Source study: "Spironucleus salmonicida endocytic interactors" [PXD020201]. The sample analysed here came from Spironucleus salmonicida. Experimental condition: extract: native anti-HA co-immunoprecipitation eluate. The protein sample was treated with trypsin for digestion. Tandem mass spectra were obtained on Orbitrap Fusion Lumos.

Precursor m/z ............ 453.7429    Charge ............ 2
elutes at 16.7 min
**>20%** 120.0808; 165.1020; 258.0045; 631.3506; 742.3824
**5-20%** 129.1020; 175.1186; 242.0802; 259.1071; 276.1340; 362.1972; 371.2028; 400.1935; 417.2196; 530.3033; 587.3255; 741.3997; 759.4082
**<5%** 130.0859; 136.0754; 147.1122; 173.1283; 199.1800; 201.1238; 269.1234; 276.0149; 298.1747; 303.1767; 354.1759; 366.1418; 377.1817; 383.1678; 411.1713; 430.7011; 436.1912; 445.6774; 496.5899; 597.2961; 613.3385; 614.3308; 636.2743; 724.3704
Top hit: FQTINQR
Conf.: confident, 99%
Share of listed intensity explained: 70%; Bond coverage: 6 of 6; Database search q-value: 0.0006; Observed mass: 905.471 Da
Assignments: y1 (175.1186), y2 (303.1767), y3 (417.2196), y4 (530.3033), y5 (631.3506), y6 (759.4082), b2 (276.1340), b3 (377.1817), y3-NH3 (400.1935), y5-H2O (613.3385), y6-H2O (741.3997), y6-NH3 (742.3824), y6-H2O++ (371.2028), b2-NH3 (259.1071), immonium F (120.0808)